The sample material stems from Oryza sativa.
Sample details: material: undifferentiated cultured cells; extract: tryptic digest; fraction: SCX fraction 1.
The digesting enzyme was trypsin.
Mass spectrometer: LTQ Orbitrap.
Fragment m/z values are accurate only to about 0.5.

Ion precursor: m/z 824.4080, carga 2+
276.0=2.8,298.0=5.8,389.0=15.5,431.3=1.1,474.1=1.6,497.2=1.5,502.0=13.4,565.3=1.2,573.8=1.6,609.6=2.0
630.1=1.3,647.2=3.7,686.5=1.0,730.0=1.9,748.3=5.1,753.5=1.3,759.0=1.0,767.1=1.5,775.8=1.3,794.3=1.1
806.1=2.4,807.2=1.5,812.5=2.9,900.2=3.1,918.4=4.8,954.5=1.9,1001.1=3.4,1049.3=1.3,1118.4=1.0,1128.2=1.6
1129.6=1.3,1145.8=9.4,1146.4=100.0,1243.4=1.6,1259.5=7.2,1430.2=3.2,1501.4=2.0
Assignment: DC(+57.02)LLPMGLTSENVAK
P(correct): 99%
Modifications: carbamidomethylation on C2; Formula: C69H118N18O24S2; Monoisotopic mass: 1646.8008 Da; Intensity explained: 74%; Bonds covered: 7 of 14; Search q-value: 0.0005; From protein: acetyl-CoA C-acyltransferase (Os10g0457600, A3C5F4); Taxon: Oryza sativa; Measured neutral mass: 1646.801 Da; Stretches of unproven order: D1-C2, P5-M6, G7-L8, S10-V13, A14-K15
Fragment ions:
b2 276.0
b3 389.0
b4 502.0
y6 647.2
y7 748.3
y9 918.4
b9 1001.1
y11 1146.4
y12 1259.5
b13 1430.2